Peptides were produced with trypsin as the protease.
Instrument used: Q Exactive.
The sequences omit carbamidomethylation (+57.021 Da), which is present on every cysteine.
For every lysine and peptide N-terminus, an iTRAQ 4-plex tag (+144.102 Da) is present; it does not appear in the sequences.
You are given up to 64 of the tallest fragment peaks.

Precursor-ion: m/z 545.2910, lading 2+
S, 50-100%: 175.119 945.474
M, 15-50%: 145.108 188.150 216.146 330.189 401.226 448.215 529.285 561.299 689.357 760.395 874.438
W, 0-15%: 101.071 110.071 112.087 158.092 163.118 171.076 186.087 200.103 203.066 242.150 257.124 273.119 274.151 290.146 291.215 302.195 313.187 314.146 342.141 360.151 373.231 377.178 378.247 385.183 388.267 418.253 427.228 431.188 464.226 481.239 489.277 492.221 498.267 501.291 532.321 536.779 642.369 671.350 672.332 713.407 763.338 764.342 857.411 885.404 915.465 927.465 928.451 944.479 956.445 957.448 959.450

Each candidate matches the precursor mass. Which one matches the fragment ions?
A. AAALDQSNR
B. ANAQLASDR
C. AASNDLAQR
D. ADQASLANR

B
How many b and y ions does each candidate match? 4 for A, 15 for B, 4 for C and 4 for D.

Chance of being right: 0.99
Annotation: 101.071 immonium Q; 112.087 immonium R-NH3; 145.108 cleaved tag; 158.092 y1-NH3; 175.119 y1; 186.087 int NA; 188.150 a1; 200.103 int AQ; 203.066 int SD; 216.146 b1; 242.150 int QL; 273.119 y2-NH3; 290.146 y2; 302.195 a2; 313.187 int AQL; 314.146 int NAQ; 330.189 b2; 360.151 y3-NH3; 373.231 a3; 377.178 y3; 401.226 b3; 427.228 int NAQL; 431.188 y4-NH3; 448.215 y4; 501.291 a4; 529.285 b4; 536.779 precursor-NH3++; 561.299 y5; 642.369 b5; 671.350 y6-H2O; 672.332 y6-NH3; 689.357 y6; 713.407 b6; 760.395 y7; 857.411 y8-NH3; 874.438 y8; 915.465 b8